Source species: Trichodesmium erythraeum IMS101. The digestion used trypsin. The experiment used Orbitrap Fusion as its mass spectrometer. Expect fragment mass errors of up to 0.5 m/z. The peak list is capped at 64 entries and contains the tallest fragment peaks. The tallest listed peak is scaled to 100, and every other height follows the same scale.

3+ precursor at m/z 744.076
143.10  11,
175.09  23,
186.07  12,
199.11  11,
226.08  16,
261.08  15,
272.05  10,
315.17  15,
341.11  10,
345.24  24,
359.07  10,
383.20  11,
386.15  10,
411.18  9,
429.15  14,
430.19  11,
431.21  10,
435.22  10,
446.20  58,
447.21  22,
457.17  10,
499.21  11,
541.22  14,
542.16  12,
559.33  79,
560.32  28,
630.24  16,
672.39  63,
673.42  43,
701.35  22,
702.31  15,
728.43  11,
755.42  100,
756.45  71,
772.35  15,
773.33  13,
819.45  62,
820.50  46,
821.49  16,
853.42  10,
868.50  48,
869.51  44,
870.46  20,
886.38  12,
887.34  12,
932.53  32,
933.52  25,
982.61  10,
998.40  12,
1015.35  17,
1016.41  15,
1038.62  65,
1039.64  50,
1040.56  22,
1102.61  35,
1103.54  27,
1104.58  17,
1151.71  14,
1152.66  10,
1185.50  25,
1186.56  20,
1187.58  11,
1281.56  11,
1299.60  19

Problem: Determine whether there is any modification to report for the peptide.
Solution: Yes. On the peptide: oxidation on M15.

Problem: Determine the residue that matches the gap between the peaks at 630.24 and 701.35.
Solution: The gap is 71.11, which matches alanine (A), residue mass 71.04.

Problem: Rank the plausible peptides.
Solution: {"DKDSIAAANELGLIM[Oxidation]ILTGIR": "99%"}

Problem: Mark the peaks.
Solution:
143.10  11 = ?,
175.09  23 = y1,
186.07  12 = ?,
199.11  11 = ?,
226.08  16 = b2-H2O,
261.08  15 = ?,
272.05  10 = ?,
315.17  15 = ?,
341.11  10 = b3-H2O,
345.24  24 = y3,
359.07  10 = b3,
383.20  11 = ?,
386.15  10 = ?,
411.18  9 = ?,
429.15  14 = b4-NH3 or y4-NH3,
430.19  11 = ?,
431.21  10 = ?,
435.22  10 = ?,
446.20  58 = y4 or b4,
447.21  22 = ?,
457.17  10 = ?,
499.21  11 = b10-H2O++,
541.22  14 = b5-H2O or y5-H2O,
542.16  12 = ?,
559.33  79 = y5,
560.32  28 = y5 M+1,
630.24  16 = b6,
672.39  63 = y6,
673.42  43 = ?,
701.35  22 = b7,
702.31  15 = ?,
728.43  11 = ?,
755.42  100 = ?,
756.45  71 = ?,
772.35  15 = b8,
773.33  13 = ?,
819.45  62 = y7,
820.50  46 = ?,
821.49  16 = ?,
853.42  10 = ?,
868.50  48 = ?,
869.51  44 = ?,
870.46  20 = ?,
886.38  12 = b9,
887.34  12 = ?,
932.53  32 = y8,
933.52  25 = ?,
982.61  10 = ?,
998.40  12 = ?,
1015.35  17 = b10,
1016.41  15 = ?,
1038.62  65 = ?,
1039.64  50 = ?,
1040.56  22 = ?,
1102.61  35 = y10,
1103.54  27 = y10 M+1,
1104.58  17 = ?,
1151.71  14 = ?,
1152.66  10 = ?,
1185.50  25 = b12,
1186.56  20 = b12 M+1,
1187.58  11 = ?,
1281.56  11 = ?,
1299.60  19 = ?

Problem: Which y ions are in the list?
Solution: y1, y3, y5, y6, y7, y8 and y10.

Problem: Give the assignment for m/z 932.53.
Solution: Identity of m/z 932.53: y8 - the last 8 residues (IMILTGIR), charge 1+.

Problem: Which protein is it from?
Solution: Bifunctional purine biosynthesis protein PurH (purH, Q116T4), residues 493 to 513.